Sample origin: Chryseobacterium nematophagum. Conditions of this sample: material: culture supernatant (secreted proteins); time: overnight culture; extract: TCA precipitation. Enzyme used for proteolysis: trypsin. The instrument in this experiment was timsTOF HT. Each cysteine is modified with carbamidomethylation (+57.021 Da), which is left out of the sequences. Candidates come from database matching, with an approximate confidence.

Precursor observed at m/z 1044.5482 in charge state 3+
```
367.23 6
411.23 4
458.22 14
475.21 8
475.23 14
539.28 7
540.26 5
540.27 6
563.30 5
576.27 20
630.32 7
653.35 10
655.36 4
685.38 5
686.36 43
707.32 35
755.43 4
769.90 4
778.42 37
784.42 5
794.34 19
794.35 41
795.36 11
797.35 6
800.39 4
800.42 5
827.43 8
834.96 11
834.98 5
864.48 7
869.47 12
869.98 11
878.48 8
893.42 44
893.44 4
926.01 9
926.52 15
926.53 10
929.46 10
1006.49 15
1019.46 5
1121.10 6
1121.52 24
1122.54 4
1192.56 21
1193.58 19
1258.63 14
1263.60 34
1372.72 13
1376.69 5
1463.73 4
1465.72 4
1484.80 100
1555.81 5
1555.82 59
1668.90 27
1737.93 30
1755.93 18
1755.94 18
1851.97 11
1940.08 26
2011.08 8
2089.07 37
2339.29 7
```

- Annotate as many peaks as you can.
  b13	1484.80
b14	1555.82
y8	893.42
y7	794.35
y6	707.32
y12	1263.60
b16-H2O	1737.93
b15	1668.90
b18	1940.08
y10	1121.52
y11	1192.56
y5	576.27
b16	1755.94
y9	1006.49
y4	475.23
b11	1258.63
b8	929.46
b6	653.35
b19	2011.08
b5	540.27
b7	800.42
y13	1376.69
b4	411.23
y14	1463.73

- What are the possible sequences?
  IPEAELFELTDLLAISIAADIVSMTGENR
Confidence in the match: 95%

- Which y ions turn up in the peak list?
  y4, y5, y6, y7, y8, y9, y10, y11, y12, y13 and y14.

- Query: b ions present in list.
  b4, b5, b6, b7, b8, b11, b13, b14, b15, b16, b18 and b19.

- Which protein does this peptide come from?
  Single-stranded-DNA-specific exonuclease RecJ (recJ, A0A3M7LEL6), residues 216 to 244.

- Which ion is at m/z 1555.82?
  m/z 1555.82 is labelled b14, which refers to the first 14 residues (IPEAELFELTDLLA), charge 1+.